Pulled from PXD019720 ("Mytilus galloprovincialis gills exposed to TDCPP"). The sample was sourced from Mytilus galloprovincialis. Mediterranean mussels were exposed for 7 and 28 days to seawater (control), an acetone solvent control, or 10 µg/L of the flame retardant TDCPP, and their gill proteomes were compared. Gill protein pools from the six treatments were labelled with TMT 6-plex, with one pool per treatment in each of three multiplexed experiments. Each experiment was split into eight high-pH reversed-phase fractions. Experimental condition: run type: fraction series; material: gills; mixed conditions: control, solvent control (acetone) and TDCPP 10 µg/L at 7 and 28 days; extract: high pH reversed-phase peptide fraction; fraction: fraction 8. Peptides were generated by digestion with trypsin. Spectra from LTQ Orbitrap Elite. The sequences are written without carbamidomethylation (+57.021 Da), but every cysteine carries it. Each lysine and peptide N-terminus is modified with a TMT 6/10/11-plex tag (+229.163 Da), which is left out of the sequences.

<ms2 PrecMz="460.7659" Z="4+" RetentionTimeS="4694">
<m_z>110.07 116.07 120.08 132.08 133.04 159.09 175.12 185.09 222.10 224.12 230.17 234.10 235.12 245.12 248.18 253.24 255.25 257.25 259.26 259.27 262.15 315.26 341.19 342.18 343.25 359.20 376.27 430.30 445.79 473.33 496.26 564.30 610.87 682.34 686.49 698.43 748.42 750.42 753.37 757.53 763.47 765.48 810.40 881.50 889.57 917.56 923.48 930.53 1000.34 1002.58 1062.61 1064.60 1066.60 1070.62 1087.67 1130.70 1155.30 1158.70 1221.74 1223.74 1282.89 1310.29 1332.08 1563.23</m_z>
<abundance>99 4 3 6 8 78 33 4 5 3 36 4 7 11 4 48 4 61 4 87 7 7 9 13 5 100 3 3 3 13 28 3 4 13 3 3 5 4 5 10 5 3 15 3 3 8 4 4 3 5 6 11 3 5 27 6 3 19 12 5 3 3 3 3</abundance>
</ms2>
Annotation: y3 (359.20), imm H (110.07), imm W (159.09), cleaved tag (230.17), y1 (175.12), y4 (496.26), b6 (1087.67), b7 (1158.70), y7 (810.40), y3-NH3 (342.18), y5 (682.34), y2-NH3 (245.12), b3 (757.53), y3-H2O (341.19), b4 (917.56), imm C(cam) (133.04), y2 (262.15), int(HP) (235.12), a7 (1130.70), y6 (753.37), int(PS) (185.09), y8 (923.48), b2 (686.49), a4 (889.57)
Proposed peptide: KVACIGAWHPSR
How sure: very high
Elemental formula: C77[13C]8H136N22[15N]2O19S
Theoretical neutral mass: 1839.0343 Da
Share of listed intensity explained: 60%
Bond coverage: 10 of 11
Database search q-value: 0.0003
From protein: Large subunit ribosomal protein L3e (MGAL_10B086701, A0A8B6D622)
Location: 252-263
Observed mass: 1839.034 Da